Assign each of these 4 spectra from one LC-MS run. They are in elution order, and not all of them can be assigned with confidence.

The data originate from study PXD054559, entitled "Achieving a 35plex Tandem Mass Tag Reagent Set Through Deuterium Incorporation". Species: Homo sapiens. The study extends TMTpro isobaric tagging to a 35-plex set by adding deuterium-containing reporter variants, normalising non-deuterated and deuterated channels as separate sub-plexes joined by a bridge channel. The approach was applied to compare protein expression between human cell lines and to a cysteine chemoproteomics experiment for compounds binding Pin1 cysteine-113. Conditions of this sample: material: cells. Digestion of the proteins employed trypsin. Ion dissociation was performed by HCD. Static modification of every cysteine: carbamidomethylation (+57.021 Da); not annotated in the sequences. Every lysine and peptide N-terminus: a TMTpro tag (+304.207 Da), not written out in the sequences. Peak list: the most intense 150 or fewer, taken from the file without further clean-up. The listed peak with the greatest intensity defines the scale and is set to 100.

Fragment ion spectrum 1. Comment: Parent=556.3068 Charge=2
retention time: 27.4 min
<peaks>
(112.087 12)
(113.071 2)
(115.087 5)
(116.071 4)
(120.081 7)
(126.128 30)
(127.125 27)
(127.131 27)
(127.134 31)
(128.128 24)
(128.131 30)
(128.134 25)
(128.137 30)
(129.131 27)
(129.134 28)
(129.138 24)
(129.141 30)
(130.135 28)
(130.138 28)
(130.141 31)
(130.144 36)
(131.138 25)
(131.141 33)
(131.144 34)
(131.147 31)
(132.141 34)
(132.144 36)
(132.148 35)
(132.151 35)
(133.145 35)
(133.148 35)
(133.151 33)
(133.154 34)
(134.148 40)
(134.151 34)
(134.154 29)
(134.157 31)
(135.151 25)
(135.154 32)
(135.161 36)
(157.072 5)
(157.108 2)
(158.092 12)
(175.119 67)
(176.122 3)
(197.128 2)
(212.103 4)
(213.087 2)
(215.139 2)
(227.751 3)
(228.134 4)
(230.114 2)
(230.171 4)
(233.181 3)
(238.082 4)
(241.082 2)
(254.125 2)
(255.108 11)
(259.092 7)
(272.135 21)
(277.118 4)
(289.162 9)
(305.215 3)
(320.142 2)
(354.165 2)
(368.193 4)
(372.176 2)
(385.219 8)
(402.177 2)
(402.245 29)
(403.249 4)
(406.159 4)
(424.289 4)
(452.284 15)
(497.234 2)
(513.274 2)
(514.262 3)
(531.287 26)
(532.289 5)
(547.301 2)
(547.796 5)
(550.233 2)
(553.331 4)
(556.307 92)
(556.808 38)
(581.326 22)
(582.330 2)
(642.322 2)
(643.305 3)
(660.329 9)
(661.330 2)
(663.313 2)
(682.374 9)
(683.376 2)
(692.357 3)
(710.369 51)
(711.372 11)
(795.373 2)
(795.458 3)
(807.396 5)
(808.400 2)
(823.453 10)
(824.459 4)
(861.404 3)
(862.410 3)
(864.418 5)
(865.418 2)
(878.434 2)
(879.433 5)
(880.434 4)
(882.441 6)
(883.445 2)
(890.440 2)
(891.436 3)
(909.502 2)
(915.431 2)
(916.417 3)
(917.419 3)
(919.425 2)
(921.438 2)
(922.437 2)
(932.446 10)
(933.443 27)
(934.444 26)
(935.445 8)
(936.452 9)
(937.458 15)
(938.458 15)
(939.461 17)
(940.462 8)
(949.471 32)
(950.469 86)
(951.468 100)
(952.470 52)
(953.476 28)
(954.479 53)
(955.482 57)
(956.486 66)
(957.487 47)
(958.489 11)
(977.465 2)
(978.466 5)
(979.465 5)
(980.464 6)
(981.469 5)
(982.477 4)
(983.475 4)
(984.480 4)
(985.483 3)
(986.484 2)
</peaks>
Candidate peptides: no confident match
Neutral mass: 1110.599 Da

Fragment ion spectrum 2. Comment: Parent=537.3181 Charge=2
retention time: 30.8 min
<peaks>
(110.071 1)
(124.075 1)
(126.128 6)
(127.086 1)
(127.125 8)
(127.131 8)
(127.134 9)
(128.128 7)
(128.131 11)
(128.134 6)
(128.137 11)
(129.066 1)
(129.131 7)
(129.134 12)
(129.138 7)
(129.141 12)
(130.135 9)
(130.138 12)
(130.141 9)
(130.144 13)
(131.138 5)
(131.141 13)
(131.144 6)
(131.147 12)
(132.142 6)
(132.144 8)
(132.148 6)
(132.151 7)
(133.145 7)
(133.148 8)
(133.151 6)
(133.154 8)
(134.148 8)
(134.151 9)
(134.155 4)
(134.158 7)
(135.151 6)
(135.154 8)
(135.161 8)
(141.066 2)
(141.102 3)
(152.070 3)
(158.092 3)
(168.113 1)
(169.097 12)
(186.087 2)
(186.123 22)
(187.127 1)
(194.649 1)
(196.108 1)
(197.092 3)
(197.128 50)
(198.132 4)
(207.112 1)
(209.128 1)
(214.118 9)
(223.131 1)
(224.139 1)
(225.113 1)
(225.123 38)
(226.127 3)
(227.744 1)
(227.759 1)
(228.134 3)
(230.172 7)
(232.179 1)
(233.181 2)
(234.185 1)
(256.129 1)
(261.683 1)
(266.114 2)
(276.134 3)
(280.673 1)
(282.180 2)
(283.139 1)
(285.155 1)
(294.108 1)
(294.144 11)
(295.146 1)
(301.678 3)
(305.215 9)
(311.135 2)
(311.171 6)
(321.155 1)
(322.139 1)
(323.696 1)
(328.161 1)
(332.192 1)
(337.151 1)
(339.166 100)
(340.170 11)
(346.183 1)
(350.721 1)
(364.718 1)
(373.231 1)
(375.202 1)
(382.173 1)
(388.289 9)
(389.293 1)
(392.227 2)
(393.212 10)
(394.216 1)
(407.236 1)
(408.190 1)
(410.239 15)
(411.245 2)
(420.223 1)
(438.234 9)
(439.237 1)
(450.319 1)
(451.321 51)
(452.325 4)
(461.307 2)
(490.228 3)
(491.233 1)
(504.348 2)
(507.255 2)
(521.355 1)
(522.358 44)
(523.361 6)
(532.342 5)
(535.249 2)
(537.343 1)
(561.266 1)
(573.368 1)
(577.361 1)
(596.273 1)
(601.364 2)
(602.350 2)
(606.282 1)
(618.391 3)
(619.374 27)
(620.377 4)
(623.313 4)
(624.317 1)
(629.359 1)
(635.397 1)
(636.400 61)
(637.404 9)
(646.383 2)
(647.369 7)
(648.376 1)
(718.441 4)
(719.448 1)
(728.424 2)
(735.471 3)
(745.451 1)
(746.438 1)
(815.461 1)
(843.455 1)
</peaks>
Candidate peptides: unknown
Neutral mass: 1072.622 Da

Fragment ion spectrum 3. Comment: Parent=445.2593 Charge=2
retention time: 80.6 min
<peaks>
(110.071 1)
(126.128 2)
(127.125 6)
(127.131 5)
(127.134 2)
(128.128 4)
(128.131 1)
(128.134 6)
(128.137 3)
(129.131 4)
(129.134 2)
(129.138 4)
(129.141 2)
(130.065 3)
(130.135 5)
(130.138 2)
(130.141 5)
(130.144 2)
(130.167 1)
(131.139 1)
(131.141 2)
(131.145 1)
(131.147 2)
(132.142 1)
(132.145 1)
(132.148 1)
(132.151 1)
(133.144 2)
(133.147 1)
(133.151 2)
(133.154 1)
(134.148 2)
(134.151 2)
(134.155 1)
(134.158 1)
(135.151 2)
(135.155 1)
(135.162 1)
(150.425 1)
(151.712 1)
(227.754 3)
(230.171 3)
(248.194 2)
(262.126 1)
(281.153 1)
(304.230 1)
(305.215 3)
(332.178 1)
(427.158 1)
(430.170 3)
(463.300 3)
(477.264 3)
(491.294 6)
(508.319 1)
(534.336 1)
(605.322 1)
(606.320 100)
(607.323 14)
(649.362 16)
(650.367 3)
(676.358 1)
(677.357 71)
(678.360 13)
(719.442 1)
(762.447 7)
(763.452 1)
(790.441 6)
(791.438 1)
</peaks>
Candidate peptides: no reliable match
Neutral mass: 888.504 Da

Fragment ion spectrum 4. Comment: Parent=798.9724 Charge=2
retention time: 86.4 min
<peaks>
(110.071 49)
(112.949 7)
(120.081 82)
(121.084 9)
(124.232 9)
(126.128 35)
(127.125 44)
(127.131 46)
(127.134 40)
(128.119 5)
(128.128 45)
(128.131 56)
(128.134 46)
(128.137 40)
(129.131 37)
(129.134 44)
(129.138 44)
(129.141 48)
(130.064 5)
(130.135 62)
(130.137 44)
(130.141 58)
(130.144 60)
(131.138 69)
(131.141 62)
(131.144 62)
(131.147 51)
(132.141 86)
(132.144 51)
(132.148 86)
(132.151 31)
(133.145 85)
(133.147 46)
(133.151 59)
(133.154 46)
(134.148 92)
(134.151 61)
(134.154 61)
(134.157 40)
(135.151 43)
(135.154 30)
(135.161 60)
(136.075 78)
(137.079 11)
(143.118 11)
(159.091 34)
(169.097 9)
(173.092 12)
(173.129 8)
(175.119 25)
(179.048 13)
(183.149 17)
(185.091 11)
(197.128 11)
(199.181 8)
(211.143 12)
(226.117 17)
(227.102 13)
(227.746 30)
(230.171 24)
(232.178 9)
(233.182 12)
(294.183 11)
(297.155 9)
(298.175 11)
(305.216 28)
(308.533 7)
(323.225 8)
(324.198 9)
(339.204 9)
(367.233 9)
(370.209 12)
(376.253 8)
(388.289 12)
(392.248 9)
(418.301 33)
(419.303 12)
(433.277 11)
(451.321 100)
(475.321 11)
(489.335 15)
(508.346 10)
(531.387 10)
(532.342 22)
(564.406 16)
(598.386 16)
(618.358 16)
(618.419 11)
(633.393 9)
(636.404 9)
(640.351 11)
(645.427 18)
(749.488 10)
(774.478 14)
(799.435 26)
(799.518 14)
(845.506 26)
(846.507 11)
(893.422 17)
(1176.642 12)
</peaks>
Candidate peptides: no peptide assigned
Neutral mass: 1595.930 Da